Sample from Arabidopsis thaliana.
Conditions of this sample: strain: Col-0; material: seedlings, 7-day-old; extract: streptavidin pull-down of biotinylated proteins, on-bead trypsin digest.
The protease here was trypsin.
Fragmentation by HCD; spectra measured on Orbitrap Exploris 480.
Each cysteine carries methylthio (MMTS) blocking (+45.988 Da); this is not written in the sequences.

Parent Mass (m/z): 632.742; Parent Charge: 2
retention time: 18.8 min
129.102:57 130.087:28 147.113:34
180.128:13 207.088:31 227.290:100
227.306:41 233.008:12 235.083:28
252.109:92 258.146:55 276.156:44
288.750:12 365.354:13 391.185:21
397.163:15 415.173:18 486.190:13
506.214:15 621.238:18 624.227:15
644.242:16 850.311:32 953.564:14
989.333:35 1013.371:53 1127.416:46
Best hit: HNYNDDDDEK, probability 99%
Calculated mass: 1263.4640 Da; Explained intensity: 71%
Interpreted peaks:
- 129.102: y1-H2O
- 130.087: y1-NH3
- 147.113: y1
- 235.083: b2-NH3
- 252.109: b2
- 258.146: y2-H2O
- 276.156: y2
- 391.185: y3
- 397.163: b3-H2O
- 415.173: b3
- 506.214: y4
- 621.238: y5
- 624.227: precursor-NH3^2
- 644.242: b5
- 850.311: y7
- 989.333: b8
- 1013.371: y8
- 1127.416: y9